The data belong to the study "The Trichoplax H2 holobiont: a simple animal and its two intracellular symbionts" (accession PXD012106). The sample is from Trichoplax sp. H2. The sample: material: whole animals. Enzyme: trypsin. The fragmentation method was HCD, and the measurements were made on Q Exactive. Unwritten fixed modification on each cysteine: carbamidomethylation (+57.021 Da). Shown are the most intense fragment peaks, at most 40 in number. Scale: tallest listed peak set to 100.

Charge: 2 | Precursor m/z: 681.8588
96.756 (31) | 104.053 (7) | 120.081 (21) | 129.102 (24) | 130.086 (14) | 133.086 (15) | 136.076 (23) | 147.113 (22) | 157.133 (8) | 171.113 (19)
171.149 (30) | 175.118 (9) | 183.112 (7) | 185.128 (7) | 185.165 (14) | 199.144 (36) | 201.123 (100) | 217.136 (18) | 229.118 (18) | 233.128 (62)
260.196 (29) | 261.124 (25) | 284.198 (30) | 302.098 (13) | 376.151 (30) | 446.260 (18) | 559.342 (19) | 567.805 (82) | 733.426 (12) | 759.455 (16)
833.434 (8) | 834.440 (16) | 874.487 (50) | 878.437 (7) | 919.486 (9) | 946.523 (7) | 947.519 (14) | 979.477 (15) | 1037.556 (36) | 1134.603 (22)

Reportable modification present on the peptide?
No, nothing to report.

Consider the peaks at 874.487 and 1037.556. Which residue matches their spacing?
The observed gap, 163.069, agrees with the residue mass of tyrosine (Y), 163.063.

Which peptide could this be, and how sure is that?
DLPYDSLIGEIK (99%)

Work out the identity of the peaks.
147.113,y(1)+ +K
260.196,y(2)+ +I
446.260,y(4)+ +GE
559.342,y(5)+ +I
759.455,y(7)+ +SL
874.487,y(8)+ +D
1037.556,y(9)+ +Y
1134.603,y(10)+ +P
567.805,y(10)++
229.118,b(2)+ +DL
129.102,y(1)-H2O+
130.086,y(1)-NH3+
201.123,a(2)+
171.113,IG internal
233.128,PY-CO internal
261.124,PY internal
284.198,LIG internal
376.151,PYD internal
136.076,imm Y